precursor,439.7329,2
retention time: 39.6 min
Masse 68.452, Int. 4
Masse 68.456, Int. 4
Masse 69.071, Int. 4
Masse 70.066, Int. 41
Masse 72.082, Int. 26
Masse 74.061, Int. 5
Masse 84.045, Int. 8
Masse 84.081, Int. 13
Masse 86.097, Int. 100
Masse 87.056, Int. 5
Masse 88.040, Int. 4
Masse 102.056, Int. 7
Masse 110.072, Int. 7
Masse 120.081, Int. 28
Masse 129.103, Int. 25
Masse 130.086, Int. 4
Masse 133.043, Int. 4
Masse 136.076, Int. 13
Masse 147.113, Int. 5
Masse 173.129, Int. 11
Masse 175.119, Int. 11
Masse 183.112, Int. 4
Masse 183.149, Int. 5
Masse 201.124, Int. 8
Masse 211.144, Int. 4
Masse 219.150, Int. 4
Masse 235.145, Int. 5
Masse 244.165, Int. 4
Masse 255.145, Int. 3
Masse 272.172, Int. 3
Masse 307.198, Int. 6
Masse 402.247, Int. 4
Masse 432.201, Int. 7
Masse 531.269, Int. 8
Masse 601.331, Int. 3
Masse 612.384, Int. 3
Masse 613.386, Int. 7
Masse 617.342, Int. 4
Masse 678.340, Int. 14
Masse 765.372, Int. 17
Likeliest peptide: ISFVC[Carbamidomethyl]PR [99%]
Mods: carbamidomethylation on C5
Molecular formula: C39H63N11O10S
Calculated monoisotopic mass: 877.4480 Da
Matched intensity: 64%
Cleavages seen: 6 of 6
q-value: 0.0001
Neutral mass: 877.451 Da
Explained peaks: 175.119: y1 | 272.172: y2 | 432.201: y3 | 531.269: y4 | 678.340: y5 | 765.372: y6 | 201.124: b2 | 255.145: y2-NH3 | 183.112: b2-H2O | 173.129: a2 | 70.066: immonium P | 72.082: immonium V | 86.097: immonium L/I | 120.081: immonium F | 133.043: immonium C(cam)

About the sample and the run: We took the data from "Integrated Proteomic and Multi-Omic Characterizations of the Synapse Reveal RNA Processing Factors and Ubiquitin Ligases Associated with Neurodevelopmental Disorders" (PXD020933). The study covers Homo sapiens and Mus musculus. Conditions of this sample: strain: hiPSC-derived induced neurons; material: induced neurons; time: 3 weeks; extract: postsynaptic density fraction. The digesting enzyme was trypsin. The fragmentation method was HCD, and the measurements were made on Q Exactive.